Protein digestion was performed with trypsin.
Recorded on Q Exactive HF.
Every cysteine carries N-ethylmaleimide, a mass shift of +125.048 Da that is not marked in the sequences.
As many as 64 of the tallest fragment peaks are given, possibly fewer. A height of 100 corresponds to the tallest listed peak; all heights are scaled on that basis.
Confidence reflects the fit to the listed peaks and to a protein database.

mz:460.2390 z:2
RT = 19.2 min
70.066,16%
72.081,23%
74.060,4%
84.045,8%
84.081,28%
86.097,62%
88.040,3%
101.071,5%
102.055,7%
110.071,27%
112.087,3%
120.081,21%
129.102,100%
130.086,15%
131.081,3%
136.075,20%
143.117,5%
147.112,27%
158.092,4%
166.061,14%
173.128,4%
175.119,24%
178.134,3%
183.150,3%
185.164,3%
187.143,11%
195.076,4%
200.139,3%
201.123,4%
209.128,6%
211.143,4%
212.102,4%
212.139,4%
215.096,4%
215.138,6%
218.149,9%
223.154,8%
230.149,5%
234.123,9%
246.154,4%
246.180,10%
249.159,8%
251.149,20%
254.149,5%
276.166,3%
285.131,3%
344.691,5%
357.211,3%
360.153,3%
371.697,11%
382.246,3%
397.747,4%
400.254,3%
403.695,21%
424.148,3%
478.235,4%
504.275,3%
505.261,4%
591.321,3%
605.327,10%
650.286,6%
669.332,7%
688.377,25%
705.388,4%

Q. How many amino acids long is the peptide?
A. The peptide is 7 residues long.

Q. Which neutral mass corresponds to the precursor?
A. Result 918.463 Da; calc: (m/z − 1.00728) × 2.

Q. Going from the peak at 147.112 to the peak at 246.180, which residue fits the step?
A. Subtraction gives 99.068, which matches the residue mass of valine (V) (99.068).

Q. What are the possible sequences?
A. LHFM[Oxidation]EVK [confident, 98%]

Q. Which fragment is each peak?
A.
72.08  immonium V
84.05  immonium E-H2O
84.08  immonium K-NH3
86.10  immonium L/I
102.06  immonium E
110.07  immonium H
120.08  immonium F
129.10  y1-H2O
130.09  y1-NH3
147.11  y1
223.15  a2
246.18  y2
251.15  b2
357.21  y3-H2O
371.70  y6-CH4SO(2+)
403.70  y6(2+)
605.33  y5-CH4SO